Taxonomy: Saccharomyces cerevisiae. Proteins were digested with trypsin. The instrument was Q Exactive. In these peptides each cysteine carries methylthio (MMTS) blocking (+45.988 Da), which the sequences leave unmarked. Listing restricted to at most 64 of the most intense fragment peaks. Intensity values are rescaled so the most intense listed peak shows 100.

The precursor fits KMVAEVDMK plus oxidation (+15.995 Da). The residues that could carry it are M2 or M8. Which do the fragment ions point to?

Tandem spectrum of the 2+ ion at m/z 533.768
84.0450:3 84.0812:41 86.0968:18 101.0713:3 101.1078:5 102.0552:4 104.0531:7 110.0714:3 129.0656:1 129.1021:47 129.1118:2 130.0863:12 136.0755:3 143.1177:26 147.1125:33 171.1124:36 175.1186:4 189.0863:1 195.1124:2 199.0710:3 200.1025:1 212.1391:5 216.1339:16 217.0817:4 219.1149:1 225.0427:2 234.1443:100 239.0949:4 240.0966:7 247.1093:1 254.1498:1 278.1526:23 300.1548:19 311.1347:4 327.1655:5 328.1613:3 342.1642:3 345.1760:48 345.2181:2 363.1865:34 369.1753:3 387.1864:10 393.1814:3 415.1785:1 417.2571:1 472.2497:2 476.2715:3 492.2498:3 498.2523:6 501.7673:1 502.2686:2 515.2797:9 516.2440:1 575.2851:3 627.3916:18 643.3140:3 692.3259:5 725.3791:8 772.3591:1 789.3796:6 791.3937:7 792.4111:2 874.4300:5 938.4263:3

Assigned site M2: KM(ox)VAEVDMK. It is M2, and not M8, that fits y2 at 278.1526, y6 at 692.3259 and y7 at 791.3937.

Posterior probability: 0.99
Assignments:
* 147.1125 = y1
* 278.1526 = y2
* 393.1814 = y3
* 492.2498 = y4
* 692.3259 = y6
* 791.3937 = y7
* 938.4263 = y8
* 575.2851 = b5
* 789.3796 = b7
* 129.1021 = y1-18
* 130.0863 = y1-17
* 874.4300 = y8-64
* 212.1391 = b2-64
* 725.3791 = b7-64
* 772.3591 = b7-17
* 101.1078 = a1
* 501.7673 = precursor-64(2+)
* 84.0450 = imm. E-18
* 84.0812 = imm. K-17
* 102.0552 = imm. E
* 104.0531 = imm. M
* 502.2686 = precursor-64(2+) isotope